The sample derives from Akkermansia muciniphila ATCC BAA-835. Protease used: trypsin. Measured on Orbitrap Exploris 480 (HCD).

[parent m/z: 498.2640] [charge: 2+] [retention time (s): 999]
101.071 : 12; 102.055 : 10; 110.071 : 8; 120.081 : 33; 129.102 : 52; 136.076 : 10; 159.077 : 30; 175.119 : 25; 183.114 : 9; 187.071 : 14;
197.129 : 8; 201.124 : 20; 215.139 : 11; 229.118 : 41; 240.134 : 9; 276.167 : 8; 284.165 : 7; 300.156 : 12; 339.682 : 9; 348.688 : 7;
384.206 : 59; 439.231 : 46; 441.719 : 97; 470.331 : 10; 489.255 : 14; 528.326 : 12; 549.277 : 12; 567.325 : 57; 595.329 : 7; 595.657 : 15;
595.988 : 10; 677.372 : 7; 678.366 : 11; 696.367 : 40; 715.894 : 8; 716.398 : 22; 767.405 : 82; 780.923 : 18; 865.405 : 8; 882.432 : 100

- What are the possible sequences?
  IDAEKYTR - confident, 99%

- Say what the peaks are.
  * 102.06 = E immonium
* 136.08 = Y immonium
* 159.08 = internal-DA-CO
* 175.12 = y1
* 187.07 = internal-DA
* 201.12 = a2
* 229.12 = b2
* 276.17 = y2
* 284.17 = y4++
* 300.16 = b3
* 339.68 = y5-H2O++
* 348.69 = y5++
* 384.21 = y6++
* 439.23 = y3
* 441.72 = y7++
* 489.26 = precursor-H2O++
* 567.33 = y4
* 696.37 = y5
* 767.41 = y6
* 865.41 = y7-NH3
* 882.43 = y7

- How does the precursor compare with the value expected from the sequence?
  Calculated m/z 498.2615 implies an error of +5.1 ppm.